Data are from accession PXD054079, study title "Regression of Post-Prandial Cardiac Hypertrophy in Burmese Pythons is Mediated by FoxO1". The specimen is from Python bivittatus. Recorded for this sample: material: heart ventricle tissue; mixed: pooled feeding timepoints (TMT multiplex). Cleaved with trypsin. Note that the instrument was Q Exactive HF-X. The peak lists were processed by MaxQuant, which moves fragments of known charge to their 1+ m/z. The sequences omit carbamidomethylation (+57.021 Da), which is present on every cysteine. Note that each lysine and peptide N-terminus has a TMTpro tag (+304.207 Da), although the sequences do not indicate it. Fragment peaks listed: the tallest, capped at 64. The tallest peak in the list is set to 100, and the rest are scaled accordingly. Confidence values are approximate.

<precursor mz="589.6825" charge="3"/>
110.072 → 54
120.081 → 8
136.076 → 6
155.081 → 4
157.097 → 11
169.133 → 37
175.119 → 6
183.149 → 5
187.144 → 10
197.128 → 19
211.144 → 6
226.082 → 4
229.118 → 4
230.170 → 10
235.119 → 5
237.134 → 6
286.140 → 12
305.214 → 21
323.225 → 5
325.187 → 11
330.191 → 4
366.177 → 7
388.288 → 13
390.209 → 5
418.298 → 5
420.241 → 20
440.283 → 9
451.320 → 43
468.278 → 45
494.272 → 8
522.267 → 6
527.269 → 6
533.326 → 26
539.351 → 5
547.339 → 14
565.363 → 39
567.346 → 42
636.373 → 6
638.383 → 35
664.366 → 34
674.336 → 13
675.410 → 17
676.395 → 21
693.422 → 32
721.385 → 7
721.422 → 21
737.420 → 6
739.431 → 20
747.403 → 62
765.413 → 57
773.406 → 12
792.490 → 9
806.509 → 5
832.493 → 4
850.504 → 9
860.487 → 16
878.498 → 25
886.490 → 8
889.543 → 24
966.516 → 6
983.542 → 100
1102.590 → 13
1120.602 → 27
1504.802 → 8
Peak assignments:
305.214: tag ion
325.187: internal PVQ
420.241: b1
451.320: y1
533.326: b2
565.363: y2
636.373: a3
664.366: b3
675.410: y3-H2O
676.395: y3-NH3
693.422: y3
737.420: a4
747.403: b4-H2O
765.413: b4
792.490: y4
850.504: a5
860.487: b5-H2O
878.498: b5
889.543: y5
Candidate sequences:
1) DLMTLPVQNK | firm, 99%
Calculated mass: 1766.0257 Da
Share of listed intensity explained: 42%
Bonds covered: 9 of 9
Species: Python bivittatus
Neutral mass: 1766.026 Da